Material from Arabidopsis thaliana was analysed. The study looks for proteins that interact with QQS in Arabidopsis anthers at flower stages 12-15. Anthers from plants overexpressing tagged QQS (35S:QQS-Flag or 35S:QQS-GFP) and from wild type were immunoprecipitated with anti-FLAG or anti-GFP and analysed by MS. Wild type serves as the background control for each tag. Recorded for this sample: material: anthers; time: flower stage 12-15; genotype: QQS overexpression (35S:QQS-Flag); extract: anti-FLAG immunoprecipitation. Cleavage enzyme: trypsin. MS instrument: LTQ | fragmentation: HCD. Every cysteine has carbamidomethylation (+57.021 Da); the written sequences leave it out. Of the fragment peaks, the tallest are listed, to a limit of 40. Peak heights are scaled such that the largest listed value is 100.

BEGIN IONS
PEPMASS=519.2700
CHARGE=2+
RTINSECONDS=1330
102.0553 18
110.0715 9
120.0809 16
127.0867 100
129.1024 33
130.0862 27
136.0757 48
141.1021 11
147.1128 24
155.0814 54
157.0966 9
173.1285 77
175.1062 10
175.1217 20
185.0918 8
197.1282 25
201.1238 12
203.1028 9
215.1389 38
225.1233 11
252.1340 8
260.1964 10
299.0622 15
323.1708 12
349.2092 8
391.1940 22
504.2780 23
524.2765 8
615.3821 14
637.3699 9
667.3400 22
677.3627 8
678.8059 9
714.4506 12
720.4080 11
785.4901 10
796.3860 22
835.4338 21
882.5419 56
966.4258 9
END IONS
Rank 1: TTDTSLMLR (90%)
Modifications: none
Explained intensity: 9%
Bonds covered: 3 of 8
Explained peaks: 175.1062 = a2 | 175.1217 = y1 | 185.0918 = b2-H2O | 203.1028 = b2 | 720.4080 = y6 | 835.4338 = y7